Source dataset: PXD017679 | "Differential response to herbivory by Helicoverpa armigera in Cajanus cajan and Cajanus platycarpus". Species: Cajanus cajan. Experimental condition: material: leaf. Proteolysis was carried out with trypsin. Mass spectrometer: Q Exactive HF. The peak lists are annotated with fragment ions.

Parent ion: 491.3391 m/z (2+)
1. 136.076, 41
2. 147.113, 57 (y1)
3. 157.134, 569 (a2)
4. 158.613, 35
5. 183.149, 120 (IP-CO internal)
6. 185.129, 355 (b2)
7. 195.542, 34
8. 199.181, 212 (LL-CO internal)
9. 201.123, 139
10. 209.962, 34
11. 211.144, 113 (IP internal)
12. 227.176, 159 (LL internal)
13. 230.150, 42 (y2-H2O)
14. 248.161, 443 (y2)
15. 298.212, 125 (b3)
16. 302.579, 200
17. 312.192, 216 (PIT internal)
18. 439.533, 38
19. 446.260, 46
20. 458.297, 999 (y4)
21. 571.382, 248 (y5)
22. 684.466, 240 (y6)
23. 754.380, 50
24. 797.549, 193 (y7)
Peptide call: ALLLIPITK - 99%
Mods: none; Error: +0.2 ppm; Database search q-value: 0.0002; Protein: Prostaglandin G/H synthase 2 (KK1_027678, A0A151S6V1); Measured neutral mass: 980.664 Da